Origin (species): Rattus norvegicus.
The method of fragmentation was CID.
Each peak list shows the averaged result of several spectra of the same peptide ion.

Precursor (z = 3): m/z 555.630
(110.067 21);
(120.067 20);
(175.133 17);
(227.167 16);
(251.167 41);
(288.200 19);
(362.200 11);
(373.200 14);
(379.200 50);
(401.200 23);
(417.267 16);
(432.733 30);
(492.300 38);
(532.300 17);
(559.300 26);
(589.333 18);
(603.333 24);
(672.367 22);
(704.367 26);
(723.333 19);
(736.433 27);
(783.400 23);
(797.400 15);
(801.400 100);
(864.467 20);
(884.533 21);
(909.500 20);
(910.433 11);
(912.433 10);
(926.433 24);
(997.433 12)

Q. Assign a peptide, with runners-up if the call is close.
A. LHQLPFQPTADELR
Confidence: confident

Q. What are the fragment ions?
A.
y2 288.200
b3 379.200
y7++ 401.200
b7++ 432.733
b4 492.300
b5 589.333
y5 603.333
y6 704.367
b6 736.433
y7-H2O 783.400
y7 801.400
b7 864.467
y8-NH3 912.433

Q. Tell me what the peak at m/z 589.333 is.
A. m/z 589.333 is b5: the first 5 residues (LHQLP), charge 1+.

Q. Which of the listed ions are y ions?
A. y2, y5, y6 and y7.

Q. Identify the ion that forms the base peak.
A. That peak, m/z 801.400, is y7: the last 7 residues (PTADELR), charge 1+.

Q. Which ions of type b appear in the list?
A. b3, b4, b5, b6 and b7.